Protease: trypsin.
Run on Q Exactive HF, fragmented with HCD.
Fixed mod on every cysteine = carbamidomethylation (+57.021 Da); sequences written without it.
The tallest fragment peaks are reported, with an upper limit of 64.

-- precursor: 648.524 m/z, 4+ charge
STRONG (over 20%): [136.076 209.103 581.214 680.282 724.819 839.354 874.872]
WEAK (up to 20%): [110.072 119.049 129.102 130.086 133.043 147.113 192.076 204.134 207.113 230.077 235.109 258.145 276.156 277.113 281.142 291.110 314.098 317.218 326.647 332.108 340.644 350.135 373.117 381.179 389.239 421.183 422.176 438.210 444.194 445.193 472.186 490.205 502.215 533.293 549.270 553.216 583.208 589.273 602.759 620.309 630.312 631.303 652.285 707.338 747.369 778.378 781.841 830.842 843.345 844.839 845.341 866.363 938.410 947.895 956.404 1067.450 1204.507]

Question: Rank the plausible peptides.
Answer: AHPDCVYADNPFHECASACLEK
Estimated probability: 0.99

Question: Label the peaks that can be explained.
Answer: 147.113 [y1], 276.156 [y2], 389.239 [y3], 549.270 [y4], 620.309 [y5], 707.338 [y6], 778.378 [y7], 938.410 [y8], 1067.450 [y9], 1204.507 [y10], 602.759 [y10 2+], 724.819 [y12 2+], 781.841 [y13 2+], 839.354 [y14 2+], 874.872 [y15 2+], 956.404 [y16 2+], 209.103 [b2], 421.183 [b4], 581.214 [b5], 291.110 [b5 2+], 680.282 [b6], 340.644 [b6 2+], 843.345 [b7], 422.176 [b7 2+], 129.102 [y1-H2O], 130.086 [y1-NH3], 258.145 [y2-H2O], 381.179 [y7-NH3 2+], 830.842 [y14-NH3 2+], 866.363 [y15-NH3 2+], 947.895 [y16-NH3 2+], 553.216 [a5], 652.285 [a6], 207.113 [int YA-CO], 230.077 [int DN], 235.109 [int YA], 350.135 [int YAD], 373.117 [int PDC], 472.186 [int PDCV], 110.072 [immonium H], 133.043 [immonium C(cam)], 136.076 [immonium Y]

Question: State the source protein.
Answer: Phospholipase-like protein (PEARLI 4) family protein (At4g35110, A0A5S9XYT3), residues 22 to 43 (shared; other genes: 2).

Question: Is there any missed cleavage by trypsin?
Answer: The peptide contains none.